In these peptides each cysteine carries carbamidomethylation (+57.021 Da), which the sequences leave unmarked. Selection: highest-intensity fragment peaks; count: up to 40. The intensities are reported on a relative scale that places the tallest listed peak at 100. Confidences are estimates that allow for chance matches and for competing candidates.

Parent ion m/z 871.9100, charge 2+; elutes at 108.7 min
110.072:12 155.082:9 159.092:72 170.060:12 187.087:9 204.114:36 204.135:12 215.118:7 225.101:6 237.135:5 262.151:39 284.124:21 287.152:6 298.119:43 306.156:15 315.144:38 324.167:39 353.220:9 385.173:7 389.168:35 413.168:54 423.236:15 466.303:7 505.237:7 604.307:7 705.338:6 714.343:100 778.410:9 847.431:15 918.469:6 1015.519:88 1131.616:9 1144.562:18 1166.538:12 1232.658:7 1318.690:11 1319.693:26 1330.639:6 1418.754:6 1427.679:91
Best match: WQPGEEPAGSVVQDSR picked at isotope +1, 0.90
Modifications: none; Theoretical neutral mass: 1740.8067 Da; Explained intensity: 67%; Bonds covered: 9 of 15; From protein: Ubiquitin carboxyl-terminal hydrolase isozyme L5 (UCHL5, Q9Y5K5); Residues: 58-73; Taxon: Homo sapiens
Fragment ions:
y2	262.151
y4	505.237
y5	604.307
y8	847.431
y9	918.469
y10	1015.519
y11	1144.562
y13	1330.639
y14	1427.679
y14++	714.343
b2	315.144
y14-H2O++	705.338
b2-NH3	298.119
a2	287.152
int PG	155.082
int PGE	284.124
int PGEE	413.168
imm. W	159.092

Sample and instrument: Sample source (organism): Homo sapiens. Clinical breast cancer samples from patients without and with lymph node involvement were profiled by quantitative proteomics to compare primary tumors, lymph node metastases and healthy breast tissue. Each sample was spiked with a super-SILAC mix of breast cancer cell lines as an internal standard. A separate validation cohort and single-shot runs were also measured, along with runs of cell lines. Sample conditions: strain: HMEC; material: cell line. Protease for the digest: trypsin. How were the ions fragmented? By HCD.